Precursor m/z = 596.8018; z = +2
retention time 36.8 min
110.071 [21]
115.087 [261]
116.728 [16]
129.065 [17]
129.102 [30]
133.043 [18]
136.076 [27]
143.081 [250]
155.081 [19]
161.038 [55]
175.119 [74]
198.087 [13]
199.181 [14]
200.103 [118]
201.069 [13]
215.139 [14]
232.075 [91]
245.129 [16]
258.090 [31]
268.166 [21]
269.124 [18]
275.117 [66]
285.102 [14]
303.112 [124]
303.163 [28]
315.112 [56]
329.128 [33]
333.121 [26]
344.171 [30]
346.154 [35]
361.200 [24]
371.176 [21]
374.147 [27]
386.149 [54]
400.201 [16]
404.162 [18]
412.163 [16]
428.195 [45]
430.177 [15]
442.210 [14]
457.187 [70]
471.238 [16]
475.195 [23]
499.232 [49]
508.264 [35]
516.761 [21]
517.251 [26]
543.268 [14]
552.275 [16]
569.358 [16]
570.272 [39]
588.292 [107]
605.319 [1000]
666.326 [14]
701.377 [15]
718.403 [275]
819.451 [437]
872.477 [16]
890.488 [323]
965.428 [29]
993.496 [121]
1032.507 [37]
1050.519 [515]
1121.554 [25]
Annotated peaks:
175.12: y1
361.20: y2
508.26: y3
605.32: y4
718.40: y5
819.45: y6
890.49: y7
993.50: y8
1050.52: y9
1121.55: y10
143.08: b2
200.10: b3
303.11: b4
374.15: b5
475.20: b6
344.17: y2-NH3
701.38: y5-NH3
872.48: y7-H2O
1032.51: y9-H2O
516.76: y9-H2O++
517.25: y9-NH3++
552.28: y10-H2O++
285.10: b4-H2O
457.19: b6-H2O
570.27: b7-H2O
115.09: a2
275.12: a4
346.15: a5
129.07: int. AG
133.04: int. GC-CO
161.04: int. GC
215.14: int. TL
232.08: int. AGC
245.13: int. PF
333.12: int. GCAT
Best match: AAGCATLPFWR
Assignment confidence: 99%
PTMs: none; Explained intensity: 84%; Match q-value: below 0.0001; Taxon: Akkermansia muciniphila; Stretches of unproven order: none

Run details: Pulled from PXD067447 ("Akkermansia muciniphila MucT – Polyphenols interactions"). Source species: Akkermansia muciniphila ATCC BAA-835. Recorded for this sample: strain: MucT (ATCC BAA-835); material: cells; medium: basal medium; treatment: vehicle control; time: 21 h. Peptides were produced with trypsin as the protease. The fragmentation method was HCD, and the measurements were made on Orbitrap Exploris 480.